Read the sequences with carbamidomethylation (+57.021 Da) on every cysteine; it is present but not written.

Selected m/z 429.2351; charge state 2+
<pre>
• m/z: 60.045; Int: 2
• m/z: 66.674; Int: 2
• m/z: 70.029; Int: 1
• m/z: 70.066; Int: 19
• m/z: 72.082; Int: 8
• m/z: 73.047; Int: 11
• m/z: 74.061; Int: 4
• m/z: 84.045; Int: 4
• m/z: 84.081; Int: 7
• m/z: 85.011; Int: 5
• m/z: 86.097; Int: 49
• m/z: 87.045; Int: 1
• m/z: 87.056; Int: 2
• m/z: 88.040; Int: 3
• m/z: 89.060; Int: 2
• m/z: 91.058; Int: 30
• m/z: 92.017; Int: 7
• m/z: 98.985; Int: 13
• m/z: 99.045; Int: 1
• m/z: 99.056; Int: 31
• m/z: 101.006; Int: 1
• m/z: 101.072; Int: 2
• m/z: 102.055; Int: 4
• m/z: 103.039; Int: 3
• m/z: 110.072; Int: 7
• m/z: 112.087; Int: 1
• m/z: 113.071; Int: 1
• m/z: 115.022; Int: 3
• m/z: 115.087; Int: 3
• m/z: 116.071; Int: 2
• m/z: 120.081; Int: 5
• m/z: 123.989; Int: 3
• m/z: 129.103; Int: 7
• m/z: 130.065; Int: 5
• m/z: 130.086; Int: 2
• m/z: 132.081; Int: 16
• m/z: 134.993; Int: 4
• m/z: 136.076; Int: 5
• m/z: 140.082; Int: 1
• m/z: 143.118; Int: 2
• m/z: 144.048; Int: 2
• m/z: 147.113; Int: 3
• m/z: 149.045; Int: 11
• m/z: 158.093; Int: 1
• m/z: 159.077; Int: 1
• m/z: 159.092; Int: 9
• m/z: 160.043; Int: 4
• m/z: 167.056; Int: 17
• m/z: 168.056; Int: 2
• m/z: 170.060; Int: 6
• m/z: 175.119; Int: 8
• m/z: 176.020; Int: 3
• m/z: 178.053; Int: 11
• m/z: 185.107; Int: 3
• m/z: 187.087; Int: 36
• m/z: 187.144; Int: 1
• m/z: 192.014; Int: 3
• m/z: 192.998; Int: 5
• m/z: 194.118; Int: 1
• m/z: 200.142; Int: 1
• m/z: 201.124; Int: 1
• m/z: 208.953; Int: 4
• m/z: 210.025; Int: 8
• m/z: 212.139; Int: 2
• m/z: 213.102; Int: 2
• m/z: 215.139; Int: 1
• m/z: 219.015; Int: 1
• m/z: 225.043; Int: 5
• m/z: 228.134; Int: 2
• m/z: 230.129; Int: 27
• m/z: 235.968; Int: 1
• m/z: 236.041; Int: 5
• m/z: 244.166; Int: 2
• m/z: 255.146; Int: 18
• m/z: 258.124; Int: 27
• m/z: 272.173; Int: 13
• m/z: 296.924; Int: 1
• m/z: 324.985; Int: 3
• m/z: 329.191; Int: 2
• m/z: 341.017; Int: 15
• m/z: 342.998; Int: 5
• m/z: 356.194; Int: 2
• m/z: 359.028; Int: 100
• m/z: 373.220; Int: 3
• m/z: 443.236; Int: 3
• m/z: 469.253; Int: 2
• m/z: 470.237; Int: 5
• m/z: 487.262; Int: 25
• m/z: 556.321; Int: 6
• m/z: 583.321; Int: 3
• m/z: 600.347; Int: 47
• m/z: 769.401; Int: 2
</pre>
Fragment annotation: 175.119 y(1) +R, 272.173 y(2) +P, 373.220 y(3) +T, 487.262 y(4) +N, 600.347 y(5) +I, 258.124 b(2) +AW, 158.093 y(1)-17, 255.146 y(2)-17, 356.194 y(3)-17, 469.253 y(4)-18, 470.237 y(4)-17, 583.321 y(5)-17, 769.401 y(6)-17, 230.129 a(2), 70.066 Imm-P, 74.061 Imm-T, 86.097 Imm-L/I, 87.056 Imm-N, 112.087 Imm-R-17, 159.092 Imm-W
Peptide: AWINTPR
Conf.: secure
Calculated mass: 856.4555 Da
Cleavages seen: 5 of 6
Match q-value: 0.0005
Observed mass: 856.456 Da
Termini: one end was not made by the enzyme

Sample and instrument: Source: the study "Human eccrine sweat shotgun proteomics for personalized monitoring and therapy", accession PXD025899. Sample from Homo sapiens. Conditions of this sample: material: eccrine sweat; clinical group: healthy. Digestion of the proteins employed trypsin. Analysis was carried out on Q Exactive Plus. Peaks come from MaxQuant's processed lists, in which most multiply charged fragments are given as 1+.